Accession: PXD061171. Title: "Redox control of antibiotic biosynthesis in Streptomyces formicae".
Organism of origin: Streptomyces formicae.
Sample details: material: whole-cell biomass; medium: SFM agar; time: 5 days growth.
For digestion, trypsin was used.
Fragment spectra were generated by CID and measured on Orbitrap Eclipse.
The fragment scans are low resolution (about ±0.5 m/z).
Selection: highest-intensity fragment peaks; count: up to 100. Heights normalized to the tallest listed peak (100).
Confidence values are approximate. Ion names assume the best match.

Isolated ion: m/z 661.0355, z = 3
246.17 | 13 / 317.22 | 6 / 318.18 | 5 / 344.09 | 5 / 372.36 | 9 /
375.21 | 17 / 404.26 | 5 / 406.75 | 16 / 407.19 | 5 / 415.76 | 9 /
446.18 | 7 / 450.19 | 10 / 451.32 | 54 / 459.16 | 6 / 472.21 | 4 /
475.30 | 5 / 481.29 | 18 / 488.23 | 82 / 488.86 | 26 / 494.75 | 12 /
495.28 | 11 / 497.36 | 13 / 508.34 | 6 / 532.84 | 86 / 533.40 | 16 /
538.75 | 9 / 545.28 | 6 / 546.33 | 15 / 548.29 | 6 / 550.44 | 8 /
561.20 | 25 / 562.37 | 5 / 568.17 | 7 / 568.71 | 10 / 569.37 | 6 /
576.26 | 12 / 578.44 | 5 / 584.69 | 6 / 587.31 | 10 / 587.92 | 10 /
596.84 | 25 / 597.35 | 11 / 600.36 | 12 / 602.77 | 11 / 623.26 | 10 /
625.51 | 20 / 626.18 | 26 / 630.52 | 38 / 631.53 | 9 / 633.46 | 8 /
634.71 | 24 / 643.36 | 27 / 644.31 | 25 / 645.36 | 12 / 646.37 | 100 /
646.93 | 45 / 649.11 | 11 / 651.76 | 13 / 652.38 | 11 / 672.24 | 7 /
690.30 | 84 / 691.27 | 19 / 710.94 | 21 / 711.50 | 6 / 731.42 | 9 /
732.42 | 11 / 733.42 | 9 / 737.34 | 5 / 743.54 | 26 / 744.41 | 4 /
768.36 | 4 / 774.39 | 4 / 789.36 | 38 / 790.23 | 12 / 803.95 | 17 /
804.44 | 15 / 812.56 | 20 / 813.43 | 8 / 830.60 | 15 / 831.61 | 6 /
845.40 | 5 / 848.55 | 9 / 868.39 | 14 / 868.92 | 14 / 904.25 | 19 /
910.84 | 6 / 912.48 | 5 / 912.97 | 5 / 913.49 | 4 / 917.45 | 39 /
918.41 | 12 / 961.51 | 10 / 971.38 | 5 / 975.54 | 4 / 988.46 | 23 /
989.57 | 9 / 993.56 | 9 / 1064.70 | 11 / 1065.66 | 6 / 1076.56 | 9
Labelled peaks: 246.17 [y2+]; 375.21 [y3+]; 446.18 [y4+]; 561.20 [y5+]; 690.30 [y6+]; 917.45 [y8+]; 459.16 [y8++]; 988.46 [y9+]; 494.75 [y9++]; 576.26 [y10++]; 404.26 [b1+]; 630.52 [b3+]; 743.54 [b4+]; 830.60 [b5+]; 993.56 [b6+]; 1064.70 [b7+]; 532.84 [b7++]; 596.84 [b8++]; 646.37 [b9++]; 710.94 [b10++]; 803.95 [b12++]; 868.39 [b13++]; 904.25 [b14++]; 672.24 [y6-H2O+]; 812.56 [b5-H2O+]; 975.54 [b6-H2O+]; 789.36 [y7+ or y14++]; 562.37 [y5+ M+1]; 631.53 [b3+ M+1]; 691.27 [y6+ M+1]; 744.41 [b4+ M+1]; 813.43 [b5-H2O+ M+1]; 831.61 [b5+ M+1]; 918.41 [y8+ M+1]; 989.57 [y9+ M+1]; 1065.66 [b7+ M+1]
Sequences that fit:
#1 (+304.21)-VIIISYAQVEDAEAR, 0.99
Elemental formula: C82[13C]7H146N20[15N]2O28 | Theoretical neutral mass: 1980.0852 Da | Error: -0.3 ppm | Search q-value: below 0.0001 | Protein match: Aspartate 1-decarboxylase (panD, A0A291QLG9) | Protein positions: 85-99 | Taxon: Streptomyces formicae | Order not shown by the fragments: none